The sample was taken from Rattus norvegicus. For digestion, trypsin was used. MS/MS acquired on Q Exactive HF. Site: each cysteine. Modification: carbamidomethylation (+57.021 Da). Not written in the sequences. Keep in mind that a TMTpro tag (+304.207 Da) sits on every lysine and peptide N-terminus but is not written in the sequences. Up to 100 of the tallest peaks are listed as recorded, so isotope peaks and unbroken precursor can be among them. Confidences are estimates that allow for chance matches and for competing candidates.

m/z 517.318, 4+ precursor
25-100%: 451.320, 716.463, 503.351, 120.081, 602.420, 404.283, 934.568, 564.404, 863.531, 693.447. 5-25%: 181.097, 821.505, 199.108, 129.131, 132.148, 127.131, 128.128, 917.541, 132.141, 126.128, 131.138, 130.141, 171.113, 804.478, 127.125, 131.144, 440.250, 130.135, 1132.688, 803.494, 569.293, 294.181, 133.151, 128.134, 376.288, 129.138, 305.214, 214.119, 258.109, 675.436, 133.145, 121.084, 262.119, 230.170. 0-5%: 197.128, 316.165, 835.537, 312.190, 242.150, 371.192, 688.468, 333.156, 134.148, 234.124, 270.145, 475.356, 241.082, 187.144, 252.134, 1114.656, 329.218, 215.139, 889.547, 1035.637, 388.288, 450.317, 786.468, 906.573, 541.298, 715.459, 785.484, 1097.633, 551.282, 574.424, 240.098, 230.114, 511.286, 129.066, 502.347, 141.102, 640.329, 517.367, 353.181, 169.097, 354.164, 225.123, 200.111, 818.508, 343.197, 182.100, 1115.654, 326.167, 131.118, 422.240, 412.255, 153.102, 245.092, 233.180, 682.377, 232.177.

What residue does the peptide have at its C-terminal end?
K (lysine).

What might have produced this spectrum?
VVVNFAPTIQEIK (prob. 99%)

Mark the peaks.
451.320 [y1]; 716.463 [b4]; 503.351 [b2]; 120.081 [immonium F]; 602.420 [b3]; 404.283 [b1]; 934.568 [b6]; 564.404 [y2]; 863.531 [b5]; 693.447 [y3]; 181.097 [int(PT-H2O)]; 821.505 [y4]; 199.108 [int(PT)]; 129.131 [tag reporter]; 132.148 [tag reporter]; 127.131 [tag reporter]; 128.128 [tag reporter]; 917.541 [b6-NH3]; 132.141 [tag reporter]; 126.128 [tag reporter]; 131.138 [tag reporter]; 130.141 [tag reporter]; 171.113 [int(PT-CO)]; 804.478 [y4-NH3]; 127.125 [tag reporter]; 131.144 [tag reporter]; 440.250 [int(PTIQ)]; 130.135 [tag reporter]; 803.494 [y4-H2O]; 569.293 [int(PTIQE)]; 294.181 [int(PTI-H2O)]; 133.151 [tag reporter]; 128.134 [tag reporter]; 376.288 [a1]; 129.138 [tag reporter]; 305.214 [intact tag]; 214.119 [int(VN)]; 258.109 [int(QE)]; 675.436 [y3-H2O]; 133.145 [tag reporter]; 121.084 [immonium F 13C]; 262.119 [int(NF)]; 197.128 [int(TI-H2O)]; 316.165 [int(FAP)]; 835.537 [a5]; 312.190 [int(PTI)]; 242.150 [int(IQ)]; 371.192 [int(IQE)]; 688.468 [a4]; 333.156 [int(NFA)]; 134.148 [tag reporter]; 234.124 [int(NF-CO)]; 270.145 [int(APT)]; 475.356 [a2]; 187.144 [int(TI-CO)]; 252.134 [int(APT-H2O)]; 1114.656 [b8-H2O]; 215.139 [int(TI)]; 1035.637 [y6]; 906.573 [a6]; 574.424 [a3]; 240.098 [int(QE-H2O)]; 230.114 [int(QE-CO)]; 141.102 [int(AP-CO)]; 353.181 [int(IQE-H2O)]; 169.097 [int(AP)]; 200.111 [int(PT) 13C]; 343.197 [int(TIQ)]; 182.100 [int(PT-H2O) 13C]; 1115.654 [b8-H2O 13C]; 682.377 [int(PTIQEI)]

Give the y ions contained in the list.
y1, y2, y3, y4 and y6.

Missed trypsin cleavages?
It has none.

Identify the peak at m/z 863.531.
At m/z 863.531 the ion is b5, which denotes the first 5 residues (VVVNF), charge 1+.